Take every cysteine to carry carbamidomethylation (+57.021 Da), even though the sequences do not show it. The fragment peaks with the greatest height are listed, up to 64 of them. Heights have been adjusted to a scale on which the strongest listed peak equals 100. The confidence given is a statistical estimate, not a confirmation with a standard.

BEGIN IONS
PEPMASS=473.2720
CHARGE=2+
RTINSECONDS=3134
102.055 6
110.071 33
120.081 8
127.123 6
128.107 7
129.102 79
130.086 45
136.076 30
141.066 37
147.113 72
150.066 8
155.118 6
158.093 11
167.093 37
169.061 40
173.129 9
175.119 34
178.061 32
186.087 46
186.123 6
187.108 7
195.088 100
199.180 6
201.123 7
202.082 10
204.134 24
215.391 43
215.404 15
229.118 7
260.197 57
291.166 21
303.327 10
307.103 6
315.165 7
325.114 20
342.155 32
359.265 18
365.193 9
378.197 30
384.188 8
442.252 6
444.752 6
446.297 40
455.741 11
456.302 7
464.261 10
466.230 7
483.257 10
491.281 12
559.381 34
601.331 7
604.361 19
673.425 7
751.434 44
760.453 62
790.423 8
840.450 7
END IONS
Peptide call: ANSNLSVIK [confident, 99%]
Mods: none
Theoretical neutral mass: 944.5291 Da
Error: +0.4 ppm
Explained intensity: 40%
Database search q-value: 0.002
From protein: Diaminopimelate decarboxylase (lysA, B9LA44)
Residues: 46-54
Neutral mass: 944.529 Da
Residues the ladder does not order: A1-N2
Annotation: y1 at 147.113 | y2 at 260.197 | y3 at 359.265 | y4 at 446.297 | y5 at 559.381 | y6 at 673.425 | y7 at 760.453 | b2 at 186.087 | y1-H2O at 129.102 | y1-NH3 at 130.086 | b2-NH3 at 169.061 | a2 at 158.093 | internal SNL at 315.165

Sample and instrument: Organism(s): Nautilia sp. PV-1. Sample details: strain: PV-1; material: cells; genome: NZ_CP026530. Proteins were subjected to digestion with trypsin. Mass spectrometer used: Q Exactive HF.